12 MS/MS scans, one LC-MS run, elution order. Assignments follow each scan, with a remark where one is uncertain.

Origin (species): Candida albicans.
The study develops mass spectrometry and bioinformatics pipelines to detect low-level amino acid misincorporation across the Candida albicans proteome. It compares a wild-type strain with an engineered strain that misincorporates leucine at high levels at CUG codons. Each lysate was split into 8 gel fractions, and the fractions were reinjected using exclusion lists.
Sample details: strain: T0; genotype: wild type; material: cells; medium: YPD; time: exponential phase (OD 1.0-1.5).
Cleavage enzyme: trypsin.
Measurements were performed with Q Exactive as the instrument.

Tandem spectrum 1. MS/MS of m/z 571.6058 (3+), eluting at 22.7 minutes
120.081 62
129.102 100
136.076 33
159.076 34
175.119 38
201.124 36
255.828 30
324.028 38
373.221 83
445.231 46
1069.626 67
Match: ISISPNYNDNPAHDR [35%] or something else [65%]
Precursor neutral mass: 1711.796 Da
Marked peaks: y1 = 175.119, b2 = 201.124, Y immonium = 136.076

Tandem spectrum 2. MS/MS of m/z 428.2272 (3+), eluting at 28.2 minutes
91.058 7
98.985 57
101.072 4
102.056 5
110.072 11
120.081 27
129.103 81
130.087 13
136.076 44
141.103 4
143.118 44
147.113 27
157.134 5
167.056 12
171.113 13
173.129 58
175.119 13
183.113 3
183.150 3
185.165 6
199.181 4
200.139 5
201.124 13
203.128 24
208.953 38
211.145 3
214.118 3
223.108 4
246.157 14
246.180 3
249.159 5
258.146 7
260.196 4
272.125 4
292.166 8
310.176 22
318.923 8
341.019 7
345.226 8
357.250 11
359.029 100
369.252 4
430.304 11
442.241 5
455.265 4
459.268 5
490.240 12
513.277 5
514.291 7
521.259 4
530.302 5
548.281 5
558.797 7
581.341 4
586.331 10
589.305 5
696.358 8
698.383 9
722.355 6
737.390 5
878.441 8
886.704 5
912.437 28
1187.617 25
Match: SLGIDTDSHPIK [95%]
Matched intensity: 28%
Bond coverage: 7 of 11
Protein's organism: Candida albicans
Precursor neutral mass: 1281.660 Da
Stretches of unproven order: S1-L2, D5-D7, S8-H9
Marked peaks: y1-H2O = 129.103, a2 = 173.129, y8 = 912.437, y1 = 147.113, b2 = 201.124, y1-NH3 = 130.087, y3 = 357.250, H immonium = 110.072, b3 = 258.146, y5 = 581.341, y2 = 260.196, b2-H2O = 183.113

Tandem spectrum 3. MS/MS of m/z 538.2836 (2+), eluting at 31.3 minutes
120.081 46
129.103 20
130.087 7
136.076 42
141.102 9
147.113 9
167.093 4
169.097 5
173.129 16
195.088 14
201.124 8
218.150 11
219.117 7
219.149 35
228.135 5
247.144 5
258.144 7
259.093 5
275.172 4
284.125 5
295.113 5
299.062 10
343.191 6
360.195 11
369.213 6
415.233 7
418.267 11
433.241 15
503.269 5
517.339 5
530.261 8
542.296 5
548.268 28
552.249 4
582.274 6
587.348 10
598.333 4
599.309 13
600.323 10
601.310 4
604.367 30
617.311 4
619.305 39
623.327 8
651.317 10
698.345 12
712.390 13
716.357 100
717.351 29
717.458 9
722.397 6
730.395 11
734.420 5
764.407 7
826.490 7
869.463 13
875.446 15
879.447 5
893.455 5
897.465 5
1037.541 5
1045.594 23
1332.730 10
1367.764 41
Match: SINDLDTVAK [65%] or something else [35%]
Precursor neutral mass: 1074.553 Da
Marked peaks: y1-H2O = 129.103, a2 = 173.129, y8 = 875.446, y2 = 218.150, y4 = 418.267, y1 = 147.113, b2 = 201.124, y5-H2O²⁺ = 258.144, y1-NH3 = 130.087

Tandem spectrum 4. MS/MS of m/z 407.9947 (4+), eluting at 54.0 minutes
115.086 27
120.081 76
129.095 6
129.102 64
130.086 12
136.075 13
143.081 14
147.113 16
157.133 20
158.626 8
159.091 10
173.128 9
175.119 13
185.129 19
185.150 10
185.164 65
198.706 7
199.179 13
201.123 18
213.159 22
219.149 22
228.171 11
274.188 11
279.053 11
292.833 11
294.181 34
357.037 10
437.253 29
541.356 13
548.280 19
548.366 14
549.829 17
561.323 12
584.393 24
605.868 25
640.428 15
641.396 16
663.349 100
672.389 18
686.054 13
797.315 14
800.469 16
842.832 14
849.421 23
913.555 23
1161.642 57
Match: VIAALTM(+15.99)LKQHLFK [95%]
Matched intensity: 38%
Bond coverage: 6 of 13
Protein's organism: Candida albicans
Precursor neutral mass: 1627.950 Da
Stretches of unproven order: V1-I2, A3-L5, T6-M7, K9-L12
Marked peaks: F immonium = 120.081, a2 = 185.164, y1-H2O = 129.102, y9 = 1161.642, y2 = 294.181, y7 = 913.555, b2 = 213.159, y1 = 147.113, y6 = 800.469, y1-NH3 = 130.086

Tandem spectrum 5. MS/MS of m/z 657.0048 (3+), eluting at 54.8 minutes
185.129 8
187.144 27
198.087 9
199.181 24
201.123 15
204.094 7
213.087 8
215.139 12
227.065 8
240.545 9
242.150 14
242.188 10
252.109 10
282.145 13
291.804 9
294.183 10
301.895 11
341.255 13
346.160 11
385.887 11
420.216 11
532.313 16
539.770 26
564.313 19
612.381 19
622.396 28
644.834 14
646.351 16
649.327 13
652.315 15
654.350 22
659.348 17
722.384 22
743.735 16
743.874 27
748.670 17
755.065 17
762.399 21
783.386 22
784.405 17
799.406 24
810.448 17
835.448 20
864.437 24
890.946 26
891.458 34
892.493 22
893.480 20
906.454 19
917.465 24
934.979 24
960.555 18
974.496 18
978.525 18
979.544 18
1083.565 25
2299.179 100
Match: no peptide assigned
Precursor neutral mass: 1967.993 Da

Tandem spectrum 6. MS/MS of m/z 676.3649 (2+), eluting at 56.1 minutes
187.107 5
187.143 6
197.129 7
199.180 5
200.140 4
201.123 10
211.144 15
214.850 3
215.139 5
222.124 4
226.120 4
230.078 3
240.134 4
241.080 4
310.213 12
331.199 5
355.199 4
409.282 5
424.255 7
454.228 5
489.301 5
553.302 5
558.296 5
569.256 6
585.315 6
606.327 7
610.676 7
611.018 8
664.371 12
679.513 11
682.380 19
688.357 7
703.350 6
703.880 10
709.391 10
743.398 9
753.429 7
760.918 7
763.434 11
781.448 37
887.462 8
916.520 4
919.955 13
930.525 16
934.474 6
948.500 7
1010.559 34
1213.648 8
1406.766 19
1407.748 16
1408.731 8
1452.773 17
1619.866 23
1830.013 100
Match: no reliable match
Precursor neutral mass: 1350.715 Da

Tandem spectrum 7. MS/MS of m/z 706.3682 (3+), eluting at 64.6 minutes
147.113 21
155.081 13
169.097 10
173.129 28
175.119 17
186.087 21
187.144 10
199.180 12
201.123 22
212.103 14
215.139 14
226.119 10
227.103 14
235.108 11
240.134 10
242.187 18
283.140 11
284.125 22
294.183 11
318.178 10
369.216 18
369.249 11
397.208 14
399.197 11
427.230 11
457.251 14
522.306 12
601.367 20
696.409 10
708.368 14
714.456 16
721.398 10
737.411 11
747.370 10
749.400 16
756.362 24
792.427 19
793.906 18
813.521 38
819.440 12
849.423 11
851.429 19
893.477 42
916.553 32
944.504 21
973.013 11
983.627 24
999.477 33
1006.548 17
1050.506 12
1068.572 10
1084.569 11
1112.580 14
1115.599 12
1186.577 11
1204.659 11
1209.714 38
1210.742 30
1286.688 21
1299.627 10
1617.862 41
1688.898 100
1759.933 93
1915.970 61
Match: not identified
Precursor neutral mass: 2116.083 Da
Several fragments fit a peptide of similar m/z: QAPEGIVIALVGNK/2 at m/z 704.91, with y1 = 147.113, y3 = 318.178, y6 = 601.367, y8 = 813.521, y10 = 983.627, y12 = 1209.714

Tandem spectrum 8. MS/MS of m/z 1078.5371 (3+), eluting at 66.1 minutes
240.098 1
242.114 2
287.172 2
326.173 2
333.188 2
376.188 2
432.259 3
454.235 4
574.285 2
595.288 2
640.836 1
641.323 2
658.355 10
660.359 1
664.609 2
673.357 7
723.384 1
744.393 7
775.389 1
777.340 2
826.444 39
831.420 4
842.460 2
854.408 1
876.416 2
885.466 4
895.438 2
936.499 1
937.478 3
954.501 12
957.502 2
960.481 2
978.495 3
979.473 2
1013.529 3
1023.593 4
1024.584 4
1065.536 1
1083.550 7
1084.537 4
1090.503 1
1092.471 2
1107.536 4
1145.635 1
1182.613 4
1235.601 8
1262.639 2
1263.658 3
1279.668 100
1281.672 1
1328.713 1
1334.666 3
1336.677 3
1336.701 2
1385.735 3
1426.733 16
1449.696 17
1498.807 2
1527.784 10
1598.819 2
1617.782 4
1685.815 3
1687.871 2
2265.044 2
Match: no confident match
Precursor neutral mass: 3232.589 Da

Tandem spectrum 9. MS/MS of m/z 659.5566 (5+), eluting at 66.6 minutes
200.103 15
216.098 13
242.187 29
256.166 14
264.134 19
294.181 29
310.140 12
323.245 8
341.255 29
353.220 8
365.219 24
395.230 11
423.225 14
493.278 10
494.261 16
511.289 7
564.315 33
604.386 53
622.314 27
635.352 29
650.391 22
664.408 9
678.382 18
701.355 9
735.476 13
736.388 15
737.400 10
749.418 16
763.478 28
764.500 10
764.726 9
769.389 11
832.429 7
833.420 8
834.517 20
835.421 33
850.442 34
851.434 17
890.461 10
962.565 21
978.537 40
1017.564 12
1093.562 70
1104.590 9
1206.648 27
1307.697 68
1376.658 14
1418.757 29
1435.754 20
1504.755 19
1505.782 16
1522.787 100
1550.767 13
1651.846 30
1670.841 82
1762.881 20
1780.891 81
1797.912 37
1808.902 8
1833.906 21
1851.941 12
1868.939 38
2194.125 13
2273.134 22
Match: no reliable match
Precursor neutral mass: 3292.747 Da

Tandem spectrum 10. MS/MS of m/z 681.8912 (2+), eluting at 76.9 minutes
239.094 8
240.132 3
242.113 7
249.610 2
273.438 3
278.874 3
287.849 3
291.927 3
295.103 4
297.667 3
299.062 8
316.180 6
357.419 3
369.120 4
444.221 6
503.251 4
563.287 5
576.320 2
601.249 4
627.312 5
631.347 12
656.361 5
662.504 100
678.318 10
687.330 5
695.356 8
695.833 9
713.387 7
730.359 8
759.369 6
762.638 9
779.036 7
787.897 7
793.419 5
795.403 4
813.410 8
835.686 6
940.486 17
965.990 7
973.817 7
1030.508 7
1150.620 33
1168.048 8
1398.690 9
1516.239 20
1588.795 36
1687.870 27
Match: IVPLFVEYLNR [65%] or something else [35%]
Precursor neutral mass: 1361.768 Da
Marked peaks: y9 = 1150.620, y7 = 940.486, y6 = 793.419

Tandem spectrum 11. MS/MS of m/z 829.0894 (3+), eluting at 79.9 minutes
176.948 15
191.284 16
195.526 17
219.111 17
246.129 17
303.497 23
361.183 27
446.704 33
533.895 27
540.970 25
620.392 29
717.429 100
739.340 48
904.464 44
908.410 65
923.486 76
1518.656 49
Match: AYM(+15.99)RPLGVALTFIQVDFADEGR [60%] or something else [40%]
Precursor neutral mass: 2484.246 Da
Marked peaks: y8 = 908.410, b8 = 904.464, y3 = 361.183

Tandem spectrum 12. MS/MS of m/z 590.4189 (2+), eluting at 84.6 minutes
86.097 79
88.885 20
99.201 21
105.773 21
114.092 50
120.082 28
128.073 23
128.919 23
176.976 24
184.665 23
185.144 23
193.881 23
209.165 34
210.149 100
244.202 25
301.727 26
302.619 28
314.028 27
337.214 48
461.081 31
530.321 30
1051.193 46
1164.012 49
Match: no peptide assigned
Precursor neutral mass: 1178.823 Da